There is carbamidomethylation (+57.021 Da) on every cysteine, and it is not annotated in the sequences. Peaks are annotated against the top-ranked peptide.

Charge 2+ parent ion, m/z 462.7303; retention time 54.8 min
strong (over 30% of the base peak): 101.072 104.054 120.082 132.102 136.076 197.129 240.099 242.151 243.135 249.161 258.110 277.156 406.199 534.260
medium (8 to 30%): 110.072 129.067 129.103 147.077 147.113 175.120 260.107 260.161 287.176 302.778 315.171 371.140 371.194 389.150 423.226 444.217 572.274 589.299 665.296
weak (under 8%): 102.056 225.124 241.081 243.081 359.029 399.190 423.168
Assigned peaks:
| m/z | ion |
|---|---|
| 132.102 | y1+ |
| 260.161 | y2+ |
| 277.156 | b2+ |
| 406.199 | b3+ |
| 534.260 | b4+ |
| 665.296 | b5+ |
| 242.151 | y2-H2O+ |
| 243.135 | y2-NH3+ |
| 249.161 | a2+ |
| 240.099 | int EQ-H2O |
| 258.110 | int EQ |
| 260.107 | int QM |
| 371.140 | int EQM-H2O |
| 371.194 | int LEQ |
| 389.150 | int EQM |
| 101.072 | imm(Q) |
| 102.056 | imm(E) |
| 104.054 | imm(M) |
| 136.076 | imm(Y) |
Putative peptide: YLEQMQI
P(correct): 98%
Molecular formula: C41H65N9O13S | Calculated monoisotopic mass: 923.4423 Da | Backbone bonds with an ion: 5 of 6 | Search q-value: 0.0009 | Precursor neutral mass: 923.446 Da | Residues the ladder does not order: Y1-L2

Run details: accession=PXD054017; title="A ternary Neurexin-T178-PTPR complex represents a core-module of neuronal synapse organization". Organisms in this study: Mus musculus and Rattus norvegicus. Proteolysis was carried out with trypsin. Tandem mass spectra were obtained by HCD.